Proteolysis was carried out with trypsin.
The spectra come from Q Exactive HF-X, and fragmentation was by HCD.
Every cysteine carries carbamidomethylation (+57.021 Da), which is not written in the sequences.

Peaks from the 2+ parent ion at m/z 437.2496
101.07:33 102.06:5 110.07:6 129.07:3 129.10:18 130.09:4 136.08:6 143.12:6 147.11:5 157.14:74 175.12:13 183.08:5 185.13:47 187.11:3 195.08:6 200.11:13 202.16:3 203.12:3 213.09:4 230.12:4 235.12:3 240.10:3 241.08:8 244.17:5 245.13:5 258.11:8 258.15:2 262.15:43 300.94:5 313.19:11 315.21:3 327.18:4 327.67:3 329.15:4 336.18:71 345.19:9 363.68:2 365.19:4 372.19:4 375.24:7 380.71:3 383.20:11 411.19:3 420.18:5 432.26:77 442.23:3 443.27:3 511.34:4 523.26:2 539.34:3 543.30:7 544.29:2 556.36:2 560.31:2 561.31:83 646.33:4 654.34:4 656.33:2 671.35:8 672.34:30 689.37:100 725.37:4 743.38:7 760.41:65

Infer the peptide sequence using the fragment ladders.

Taking the precursor at m/z 437.2496 with its charge of 2+, we get a neutral mass of 872.485 Da.

y series, reading in from the C-terminus, initial value water plus a proton (19.018):
y1 175.12: +156.10 = R
y2 262.15: +87.03 = S
y3 375.24: +113.09 = L/I
y4 432.26: +57.02 = G
y5 561.31: +129.05 = E
y6 689.37: +128.06 = Q
y7 760.41: +71.04 = A
Last y -> MH+ (whole peptide): 113.08 = L/I

For the b series, read from the N-terminus and start from a proton (1.007):
b2 185.13: +184.12 = perhaps A + L/I (order unknown)
b3 313.19: +128.06 = Q
b4 442.23: +129.04 = E

The assignment is LAQEGISR, and calculation gives its mass as 872.472 Da. Note that the steps do not separate L from I.

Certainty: very strong, 99%
Fragment assignments:
101.07 imm Q
102.06 imm E
157.14 a2
175.12 y1
185.13 b2
200.11 AQ internal
230.12 QE-CO internal
240.10 QE-H2O internal
245.13 y2-NH3
258.11 QE internal
258.15 GIS internal
262.15 y2
313.19 b3
329.15 AQE internal
336.18 y6-H2O++
345.19 y6++
372.19 y7-NH3++
375.24 y3
380.71 y7++
432.26 y4
442.23 b4
543.30 y5-H2O
561.31 y5
671.35 y6-H2O
672.34 y6-NH3
689.37 y6
743.38 y7-NH3
760.41 y7